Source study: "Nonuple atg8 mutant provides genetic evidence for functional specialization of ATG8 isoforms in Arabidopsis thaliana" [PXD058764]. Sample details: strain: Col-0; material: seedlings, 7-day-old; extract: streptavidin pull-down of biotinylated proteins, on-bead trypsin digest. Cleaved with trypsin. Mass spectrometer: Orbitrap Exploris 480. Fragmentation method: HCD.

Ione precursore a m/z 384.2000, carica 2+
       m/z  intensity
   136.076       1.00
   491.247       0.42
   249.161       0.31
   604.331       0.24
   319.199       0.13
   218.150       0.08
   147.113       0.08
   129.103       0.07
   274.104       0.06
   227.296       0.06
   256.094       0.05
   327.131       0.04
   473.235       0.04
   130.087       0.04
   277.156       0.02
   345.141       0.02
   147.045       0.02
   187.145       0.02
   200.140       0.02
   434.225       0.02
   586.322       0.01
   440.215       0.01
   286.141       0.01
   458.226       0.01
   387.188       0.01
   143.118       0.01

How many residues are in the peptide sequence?
Peptide length = 7 residues.

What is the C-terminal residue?
The residue is lysine (K).

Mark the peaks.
{"147.113": "y1 +K", "218.150": "y2 +A", "319.199": "y3 +T", "434.225": "y4 +D", "491.247": "y5 +G", "604.331": "y6 +L", "277.156": "b2 +YL", "129.103": "y1-18", "130.087": "y1-17", "200.140": "y2-18", "473.235": "y5-18", "586.322": "y6-18", "249.161": "a2", "256.094": "internal GDT-18", "274.104": "internal GDT", "286.141": "internal LGD", "345.141": "internal GDTA", "387.188": "internal LGDT", "136.076": "immonium Y"}

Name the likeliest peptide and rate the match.
YLGDTAK
P(correct): 99%

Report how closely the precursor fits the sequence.
theoretical_mz=384.2003; error=-0.9 ppm.

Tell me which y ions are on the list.
y1, y2, y3, y4, y5 and y6.

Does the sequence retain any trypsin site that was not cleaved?
No, none.

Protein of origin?
Inosine-5'-monophosphate dehydrogenase 2 (At1g16350, Q9SA34), residues 418 to 424 (shared; other genes: 1).